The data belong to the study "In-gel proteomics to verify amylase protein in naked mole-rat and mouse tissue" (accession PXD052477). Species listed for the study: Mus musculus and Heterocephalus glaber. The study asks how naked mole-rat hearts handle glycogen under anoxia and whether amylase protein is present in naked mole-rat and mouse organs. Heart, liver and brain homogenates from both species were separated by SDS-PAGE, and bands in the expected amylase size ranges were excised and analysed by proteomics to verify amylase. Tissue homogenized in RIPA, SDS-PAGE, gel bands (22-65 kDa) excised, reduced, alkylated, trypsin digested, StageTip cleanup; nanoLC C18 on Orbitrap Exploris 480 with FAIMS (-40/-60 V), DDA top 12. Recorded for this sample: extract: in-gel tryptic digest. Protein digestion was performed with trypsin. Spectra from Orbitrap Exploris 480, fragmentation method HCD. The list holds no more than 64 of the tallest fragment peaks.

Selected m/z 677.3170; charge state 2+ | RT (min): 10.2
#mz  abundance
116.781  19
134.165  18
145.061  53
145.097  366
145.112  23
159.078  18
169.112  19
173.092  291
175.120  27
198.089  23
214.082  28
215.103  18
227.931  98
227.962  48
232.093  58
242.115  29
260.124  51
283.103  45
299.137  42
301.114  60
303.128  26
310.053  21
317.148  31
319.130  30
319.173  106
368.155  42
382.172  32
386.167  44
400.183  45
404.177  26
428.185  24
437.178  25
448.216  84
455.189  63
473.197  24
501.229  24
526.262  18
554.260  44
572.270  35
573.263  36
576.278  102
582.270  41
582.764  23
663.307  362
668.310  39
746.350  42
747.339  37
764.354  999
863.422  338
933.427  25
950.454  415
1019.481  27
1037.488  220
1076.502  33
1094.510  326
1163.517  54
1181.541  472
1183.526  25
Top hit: TASGSSVTSQEGSR (prob. 0.99)
Formula: C51H88N18O25 | Monoisotopic mass: 1352.6168 Da | Precursor mass error: +2.0 ppm | Bonds covered: 11 of 13 | Protein's organism: Heterocephalus glaber | Order not fixed by the main ion series: T1-A2, G12-S13
Fragment assignments:
175.120: y1+
319.173: y3+
448.216: y4+
576.278: y5+
663.307: y6+
764.354: y7+
863.422: y8+
950.454: y9+
1037.488: y10+
1094.510: y11+
1181.541: y12+
173.092: b2+
260.124: b3+
317.148: b4+
404.177: b5+
746.350: y7-H2O+
933.427: y9-NH3+
1019.481: y10-H2O+
1076.502: y11-H2O+
582.270: y12-H2O++
582.764: y12-NH3++
242.115: b3-H2O+
299.137: b4-H2O+
386.167: b5-H2O+
473.197: b6-H2O+
572.270: b7-H2O+
145.097: a2+
668.310: parent-H2O++
145.061: internal SG
159.078: internal AS
214.082: internal SGS-H2O
232.093: internal SGS
303.128: internal ASGS